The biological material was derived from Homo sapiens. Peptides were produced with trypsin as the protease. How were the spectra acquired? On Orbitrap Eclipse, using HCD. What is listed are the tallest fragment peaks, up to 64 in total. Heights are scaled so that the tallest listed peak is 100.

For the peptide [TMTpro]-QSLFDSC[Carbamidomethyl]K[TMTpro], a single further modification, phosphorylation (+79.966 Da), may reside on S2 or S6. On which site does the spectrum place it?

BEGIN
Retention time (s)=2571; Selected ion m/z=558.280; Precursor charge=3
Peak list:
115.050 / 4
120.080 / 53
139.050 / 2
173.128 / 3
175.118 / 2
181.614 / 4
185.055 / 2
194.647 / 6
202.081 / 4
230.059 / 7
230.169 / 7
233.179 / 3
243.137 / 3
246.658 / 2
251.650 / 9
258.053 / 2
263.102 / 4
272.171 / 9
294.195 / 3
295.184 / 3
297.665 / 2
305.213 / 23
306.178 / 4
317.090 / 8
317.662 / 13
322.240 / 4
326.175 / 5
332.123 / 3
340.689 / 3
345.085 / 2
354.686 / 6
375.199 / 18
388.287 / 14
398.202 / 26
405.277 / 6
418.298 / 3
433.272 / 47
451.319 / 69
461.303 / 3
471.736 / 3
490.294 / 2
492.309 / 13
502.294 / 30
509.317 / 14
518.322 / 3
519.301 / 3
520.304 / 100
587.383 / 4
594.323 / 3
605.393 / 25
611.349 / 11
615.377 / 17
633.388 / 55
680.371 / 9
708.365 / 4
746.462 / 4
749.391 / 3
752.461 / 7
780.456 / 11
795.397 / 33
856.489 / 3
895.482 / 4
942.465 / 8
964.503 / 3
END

Evidence: b2 at 520.304, b3 at 633.388 and b4 at 780.456. Fits S6. Does not fit S2. Site: S6. Peptide: [TMTpro]-QSLFDS[Phospho]C[Carbamidomethyl]K[TMTpro].

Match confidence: 99%
Matched peaks: {"120.080": "F immonium", "263.102": "FD internal", "297.665": "y2-NH3++", "305.213": "tag ion", "306.178": "y2++", "340.689": "y3-H3PO4++", "398.202": "y4-H3PO4++", "405.277": "a1", "433.272": "b1", "451.319": "y1", "471.736": "y5-H3PO4++", "492.309": "a2", "502.294": "b2-H2O", "520.304": "b2", "594.323": "y2-NH3", "605.393": "a3", "611.349": "y2", "615.377": "b3-H2O", "633.388": "b3", "680.371": "y3-H3PO4", "752.461": "a4", "780.456": "b4", "795.397": "y4-H3PO4", "895.482": "b5", "942.465": "y5-H3PO4", "964.503": "b6-H3PO4"}